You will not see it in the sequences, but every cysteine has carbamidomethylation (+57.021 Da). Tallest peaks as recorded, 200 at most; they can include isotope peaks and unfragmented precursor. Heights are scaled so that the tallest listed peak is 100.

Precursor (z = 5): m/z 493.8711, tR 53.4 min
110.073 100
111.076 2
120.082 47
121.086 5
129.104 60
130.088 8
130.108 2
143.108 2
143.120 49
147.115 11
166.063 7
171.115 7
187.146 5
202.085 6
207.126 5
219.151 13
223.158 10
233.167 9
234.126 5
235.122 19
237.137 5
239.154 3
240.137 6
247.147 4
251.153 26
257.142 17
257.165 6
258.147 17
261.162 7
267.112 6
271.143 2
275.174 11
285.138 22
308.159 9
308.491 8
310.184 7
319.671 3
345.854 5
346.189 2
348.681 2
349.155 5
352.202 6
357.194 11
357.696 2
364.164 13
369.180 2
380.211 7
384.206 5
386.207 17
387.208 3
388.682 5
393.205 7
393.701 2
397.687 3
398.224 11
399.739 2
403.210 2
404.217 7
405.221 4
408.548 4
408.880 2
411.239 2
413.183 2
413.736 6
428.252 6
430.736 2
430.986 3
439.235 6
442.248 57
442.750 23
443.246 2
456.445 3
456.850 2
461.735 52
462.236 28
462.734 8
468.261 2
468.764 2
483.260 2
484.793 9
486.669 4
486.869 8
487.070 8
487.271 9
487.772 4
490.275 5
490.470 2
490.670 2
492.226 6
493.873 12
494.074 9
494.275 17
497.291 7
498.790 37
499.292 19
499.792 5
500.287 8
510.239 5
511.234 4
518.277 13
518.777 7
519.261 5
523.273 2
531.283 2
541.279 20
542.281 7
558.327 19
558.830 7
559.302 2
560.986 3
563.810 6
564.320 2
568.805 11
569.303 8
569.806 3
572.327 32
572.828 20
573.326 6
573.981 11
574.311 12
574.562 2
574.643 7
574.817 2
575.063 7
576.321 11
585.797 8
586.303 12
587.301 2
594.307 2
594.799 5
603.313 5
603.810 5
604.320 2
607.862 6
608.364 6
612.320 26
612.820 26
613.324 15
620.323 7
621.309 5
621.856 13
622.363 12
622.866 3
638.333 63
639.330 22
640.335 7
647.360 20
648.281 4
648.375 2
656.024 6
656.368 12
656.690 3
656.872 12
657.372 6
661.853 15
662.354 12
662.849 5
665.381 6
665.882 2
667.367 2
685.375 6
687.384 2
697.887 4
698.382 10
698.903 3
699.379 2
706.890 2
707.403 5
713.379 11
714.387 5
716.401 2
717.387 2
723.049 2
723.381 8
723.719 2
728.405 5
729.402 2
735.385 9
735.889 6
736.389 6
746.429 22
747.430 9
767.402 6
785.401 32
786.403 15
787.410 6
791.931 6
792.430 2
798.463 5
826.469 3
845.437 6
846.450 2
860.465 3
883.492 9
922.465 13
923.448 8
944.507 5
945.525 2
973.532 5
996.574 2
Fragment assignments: 147.115 y1 | 275.174 y2 | 404.217 y3 | 541.279 y4 | 271.143 y4²⁺ | 638.333 y5 | 319.671 y5²⁺ | 785.401 y6 | 393.205 y6²⁺ | 922.465 y7 | 461.735 y7²⁺ | 308.159 y7³⁺ | 518.277 y8²⁺ | 345.854 y8³⁺ | 568.805 y9²⁺ | 612.320 y10²⁺ | 408.548 y10³⁺ | 661.853 y11²⁺ | 735.385 y12²⁺ | 791.931 y13²⁺ | 860.465 y14²⁺ | 573.981 y14³⁺ | 656.024 y16³⁺ | 723.049 y18³⁺ | 171.115 b2 | 500.287 b5 | 647.360 b6 | 746.429 b7 | 883.492 b8 | 442.248 b8²⁺ | 996.574 b9 | 498.790 b9²⁺ | 572.327 b10²⁺ | 621.856 b11²⁺ | 665.381 b12²⁺ | 560.986 b15³⁺ | 129.104 y1-H2O | 130.088 y1-NH3 | 257.165 y2-H2O | 386.207 y3-H2O | 523.273 y4-H2O | 620.323 y5-H2O | 621.309 y5-NH3 | 603.313 y10-H2O²⁺ | 483.260 b5-NH3 | 563.810 b10-NH3²⁺ | 656.368 b12-H2O²⁺ | 706.890 b13-H2O²⁺ | 143.120 a2 | 490.275 prec-H2O⁵⁺ | 490.470 prec-NH3⁵⁺ | 493.873 prec⁵⁺ | 202.085 internal-SN | 207.126 internal-PH-CO | 219.151 internal-FV-CO | 223.158 internal-HL-CO | 233.167 internal-LF-CO | 235.122 internal-PH | 237.137 internal-VH | 247.147 internal-FV | 251.153 internal-HL | 257.142 internal-HF-CO | 261.162 internal-LF | 267.112 internal-HE | 285.138 internal-HF | 349.155 internal-SNF | 352.202 internal-TLH | 364.164 internal-PHE | 384.206 internal-FVH | 398.224 internal-HLF | 439.235 internal-STLH | 492.226 internal-PHEQ | 497.291 internal-FVHL | 511.234 internal-FPHE | 110.073 immonium H | 120.082 immonium F | 111.076 immonium H isotope | 121.086 immonium F isotope | 130.108 y1-H2O isotope | 308.491 y7³⁺ isotope | 346.189 y8³⁺ isotope | 387.208 y3-H2O isotope | 408.880 y10³⁺ isotope | 442.750 b8²⁺ isotope | 462.236 y7²⁺ isotope | 462.734 y7²⁺ 2nd isotope | 490.670 prec-NH3⁵⁺ isotope | 494.074 prec⁵⁺ isotope | 494.275 prec⁵⁺ 2nd isotope | 499.292 b9²⁺ isotope | 499.792 b9²⁺ 2nd isotope | 518.777 y8²⁺ isotope | 542.281 y4 isotope | 569.303 y9²⁺ isotope | 569.806 y9²⁺ 2nd isotope | 572.828 b10²⁺ isotope | 573.326 b10²⁺ 2nd isotope | 574.311 y14³⁺ isotope | 574.643 y14³⁺ 2nd isotope | 603.810 y10-H2O²⁺ isotope | 612.820 y10²⁺ isotope | 613.324 y10²⁺ 2nd isotope | 622.363 b11²⁺ isotope | 622.866 b11²⁺ 2nd isotope | 639.330 y5 isotope | 640.335 y5 2nd isotope | 656.872 b12-H2O²⁺ isotope | 657.372 b12-H2O²⁺ 2nd isotope | 662.354 y11²⁺ isotope | 665.882 b12²⁺ isotope | 735.889 y12²⁺ isotope | 736.389 y12²⁺ 2nd isotope | 747.430 b7 isotope | 786.403 y6 isotope | 787.410 y6 2nd isotope | 792.430 y13²⁺ isotope
What it could be: {"GLKSNFVHLFVSTLHFPHEQK": "high, 99%"}
Formula: C116H173N31O29 | Error: +7.1 ppm | Matched intensity: 78% | Bond coverage: 18 of 20 | Neutral mass: 2464.319 Da | Stretches of unproven order: G1-L2, S4-N5

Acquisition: Organism of origin: Homo sapiens. The protein sample was treated with trypsin for digestion. The peptide ions were fragmented by HCD.